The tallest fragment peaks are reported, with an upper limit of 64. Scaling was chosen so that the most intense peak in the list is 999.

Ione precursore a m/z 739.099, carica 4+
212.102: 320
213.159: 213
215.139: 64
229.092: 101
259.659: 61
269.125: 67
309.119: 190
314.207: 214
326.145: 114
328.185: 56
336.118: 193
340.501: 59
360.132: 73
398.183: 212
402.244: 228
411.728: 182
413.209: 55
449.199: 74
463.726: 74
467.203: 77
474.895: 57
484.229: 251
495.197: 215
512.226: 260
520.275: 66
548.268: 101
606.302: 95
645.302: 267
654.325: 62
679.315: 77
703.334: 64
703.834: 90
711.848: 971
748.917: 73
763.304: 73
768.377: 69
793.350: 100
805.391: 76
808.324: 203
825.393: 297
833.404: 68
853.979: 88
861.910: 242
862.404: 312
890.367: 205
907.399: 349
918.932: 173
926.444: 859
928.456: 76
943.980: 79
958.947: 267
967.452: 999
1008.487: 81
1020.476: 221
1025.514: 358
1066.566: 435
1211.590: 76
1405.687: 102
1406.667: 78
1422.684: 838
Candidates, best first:
1. IVDGYMNNLPNGGWPNWVTGNHDNLR, probability 99%
Calculated mass: 2952.3726 Da
Explained intensity: 76%
Backbone bonds with an ion: 18 of 25
Order not shown by the fragments: I1-V2, G4-Y5, G13-W14, P15-N16, H22-D23, N24-R26
Assignments:
y3 +NLR: 402.244
y5 +HD: 654.325
y6 +N: 768.377
y7 +G: 825.393
y7^2: 413.209
y8 +T: 926.444
y8^2: 463.726
y9 +V: 1025.514
y10 +W: 1211.590
y10^2: 606.302
y12 +PN: 1422.684
y12^2: 711.848
y12^3: 474.895
y14^2 +GW: 833.404
y15^2 +G: 861.910
y16^2 +N: 918.932
y17^2 +P: 967.452
y17^3: 645.302
b2 +IV: 213.159
b3 +D: 328.185
b5 +GY: 548.268
b6 +M: 679.315
b7 +N: 793.350
b8 +N: 907.399
b9 +L: 1020.476
y9-NH3: 1008.487
y12-NH3: 1405.687
y12-NH3^2: 703.334
y17-NH3^2: 958.947
b8-NH3: 890.367
a5: 520.275
internal PN: 212.102
internal NN: 229.092
internal PNG: 269.125
internal PNGG: 326.145
internal DGY: 336.118
internal MNN: 360.132
internal WPN: 398.183
internal PNGGW: 512.226
y12-NH3^2 isotope: 703.834

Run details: The sample derives from Nezara viridula. The sample: material: salivary glands; sex and stage: mature female; extract: soluble protein extract, trypsin digest. The digestion used trypsin. The instrument in this experiment was Q Exactive Plus.